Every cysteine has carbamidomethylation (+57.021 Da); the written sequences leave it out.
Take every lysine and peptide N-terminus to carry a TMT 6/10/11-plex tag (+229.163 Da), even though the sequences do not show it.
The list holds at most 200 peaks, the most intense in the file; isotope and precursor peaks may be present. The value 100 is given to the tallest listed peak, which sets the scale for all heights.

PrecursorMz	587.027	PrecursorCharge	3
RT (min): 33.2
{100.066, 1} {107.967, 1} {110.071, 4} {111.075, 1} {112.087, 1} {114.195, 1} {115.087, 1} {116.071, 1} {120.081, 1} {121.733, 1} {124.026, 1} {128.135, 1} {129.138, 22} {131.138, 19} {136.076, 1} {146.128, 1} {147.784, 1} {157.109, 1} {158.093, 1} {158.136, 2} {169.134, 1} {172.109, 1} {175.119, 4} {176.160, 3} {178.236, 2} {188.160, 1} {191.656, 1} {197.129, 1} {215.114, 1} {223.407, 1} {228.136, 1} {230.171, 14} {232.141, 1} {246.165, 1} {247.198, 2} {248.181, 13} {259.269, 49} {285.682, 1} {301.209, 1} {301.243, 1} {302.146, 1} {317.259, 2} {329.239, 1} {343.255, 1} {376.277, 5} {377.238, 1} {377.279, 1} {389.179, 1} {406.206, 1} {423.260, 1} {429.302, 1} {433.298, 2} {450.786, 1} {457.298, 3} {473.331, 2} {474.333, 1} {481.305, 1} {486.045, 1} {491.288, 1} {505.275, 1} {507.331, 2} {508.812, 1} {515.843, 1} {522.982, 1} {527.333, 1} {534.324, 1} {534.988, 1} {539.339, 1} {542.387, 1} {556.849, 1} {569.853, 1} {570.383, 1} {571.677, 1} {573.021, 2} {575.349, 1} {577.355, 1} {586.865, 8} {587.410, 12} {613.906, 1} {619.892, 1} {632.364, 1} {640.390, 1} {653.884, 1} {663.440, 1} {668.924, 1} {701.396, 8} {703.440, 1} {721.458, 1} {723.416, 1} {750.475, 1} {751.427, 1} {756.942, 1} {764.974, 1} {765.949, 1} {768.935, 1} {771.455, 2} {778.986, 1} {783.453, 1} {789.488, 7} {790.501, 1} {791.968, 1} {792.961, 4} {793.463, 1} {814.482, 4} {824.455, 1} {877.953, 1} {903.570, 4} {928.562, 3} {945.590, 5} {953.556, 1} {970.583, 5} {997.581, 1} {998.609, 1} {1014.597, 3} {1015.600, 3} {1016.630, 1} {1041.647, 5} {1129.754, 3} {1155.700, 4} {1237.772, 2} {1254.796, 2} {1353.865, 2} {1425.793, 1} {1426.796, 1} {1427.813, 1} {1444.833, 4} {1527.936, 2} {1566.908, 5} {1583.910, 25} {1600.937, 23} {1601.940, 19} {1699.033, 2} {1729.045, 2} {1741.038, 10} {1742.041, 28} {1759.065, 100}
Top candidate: SKDRIPVVSSGR (confidence 90%)
Mods: only the fixed ones
Formula: C70[13C]8H137N21[15N]2O22
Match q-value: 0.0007
Peak annotations: imm R-NH3 112.087 | reporter ion 128.135 | reporter ion 129.138 | reporter ion 131.138 | y1-H2O 157.109 | y1-NH3 158.093 | y1 175.119 | y2-NH3 215.114 | tag ion 230.171 | y2 232.141 | y3-NH3 302.146 | y4-NH3 389.179 | y4 406.206 | y5 505.275 | b6-NH3²⁺ 569.853 | b8-NH3²⁺ 668.924 | y7 701.396 | b3 789.488 | y8 814.482 | b4-NH3 928.562 | b4 945.590 | y9-NH3 953.556 | y9 970.583 | b5-NH3 1041.647 | b7-NH3 1237.772 | b7 1254.796 | b8 1353.865 | b10 1527.936 | prec 1759.065

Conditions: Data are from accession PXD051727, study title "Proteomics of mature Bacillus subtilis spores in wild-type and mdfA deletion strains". Sample: Bacillus subtilis PY79. Digestion was done with trypsin. The instrument used was Orbitrap Fusion.